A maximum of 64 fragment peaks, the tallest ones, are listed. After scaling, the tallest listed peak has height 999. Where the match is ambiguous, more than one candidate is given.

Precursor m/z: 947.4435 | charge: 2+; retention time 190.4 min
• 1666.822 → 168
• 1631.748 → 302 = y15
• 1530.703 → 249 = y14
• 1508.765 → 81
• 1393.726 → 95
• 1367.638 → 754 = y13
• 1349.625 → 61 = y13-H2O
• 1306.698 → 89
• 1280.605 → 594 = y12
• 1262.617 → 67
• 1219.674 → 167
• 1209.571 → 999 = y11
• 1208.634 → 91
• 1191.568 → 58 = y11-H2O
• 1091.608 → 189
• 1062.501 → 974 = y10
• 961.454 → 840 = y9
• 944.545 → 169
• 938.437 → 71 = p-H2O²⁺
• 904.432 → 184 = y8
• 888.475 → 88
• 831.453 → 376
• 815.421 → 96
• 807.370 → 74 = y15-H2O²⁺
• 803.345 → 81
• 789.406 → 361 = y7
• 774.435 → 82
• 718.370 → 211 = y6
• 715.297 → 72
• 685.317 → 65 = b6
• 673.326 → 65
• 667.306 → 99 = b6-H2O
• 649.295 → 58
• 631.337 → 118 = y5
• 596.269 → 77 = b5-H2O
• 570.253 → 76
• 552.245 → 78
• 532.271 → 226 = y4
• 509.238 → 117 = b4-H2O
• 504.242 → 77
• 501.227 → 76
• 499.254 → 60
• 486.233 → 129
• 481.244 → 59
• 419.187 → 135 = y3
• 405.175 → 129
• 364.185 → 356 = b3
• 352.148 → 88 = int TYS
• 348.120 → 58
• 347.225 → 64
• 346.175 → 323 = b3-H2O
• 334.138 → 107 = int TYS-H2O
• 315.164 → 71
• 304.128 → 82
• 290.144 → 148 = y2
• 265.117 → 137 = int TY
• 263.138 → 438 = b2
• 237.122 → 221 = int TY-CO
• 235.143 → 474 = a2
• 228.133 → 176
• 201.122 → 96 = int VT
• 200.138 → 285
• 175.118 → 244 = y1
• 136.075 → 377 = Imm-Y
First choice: YVTYSAFTGDASVLEDR
Match confidence: secure
Mods: none
Molecular formula: C84H124N20O30
Calculated mass: 1892.8792 Da
Share of listed intensity explained: 73%
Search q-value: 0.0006

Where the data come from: Conditions of this sample: organism: Synechococcus; treatment: cyanophage infection. Digestion protease: trypsin. MS2 spectra: HCD, acquired on Q Exactive.